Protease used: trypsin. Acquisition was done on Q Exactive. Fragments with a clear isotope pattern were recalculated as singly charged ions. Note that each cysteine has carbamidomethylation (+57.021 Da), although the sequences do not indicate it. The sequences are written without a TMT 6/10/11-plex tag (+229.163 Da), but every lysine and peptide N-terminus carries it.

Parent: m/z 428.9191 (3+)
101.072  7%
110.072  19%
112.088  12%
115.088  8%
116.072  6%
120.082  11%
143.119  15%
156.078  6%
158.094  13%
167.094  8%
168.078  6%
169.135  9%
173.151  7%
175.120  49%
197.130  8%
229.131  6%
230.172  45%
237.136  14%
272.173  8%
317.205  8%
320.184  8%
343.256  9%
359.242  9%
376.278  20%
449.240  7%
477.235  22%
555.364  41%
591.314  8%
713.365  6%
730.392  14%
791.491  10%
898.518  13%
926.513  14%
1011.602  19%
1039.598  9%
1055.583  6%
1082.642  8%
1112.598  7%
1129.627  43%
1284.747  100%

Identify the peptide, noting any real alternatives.
SCPRPVIAR 0.99

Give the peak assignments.
immonium R-NH3 112.088; y1-NH3 158.094; y1 175.120; y2-NH3 229.131; whole tag 230.172; b1 317.205; y3 359.242; a2 449.240; b2 477.235; y5 555.364; b4-NH3 713.365; b4 730.392; y7-NH3 791.491; a6 898.518; b6 926.513; a7 1011.602; b7 1039.598; parent 1284.747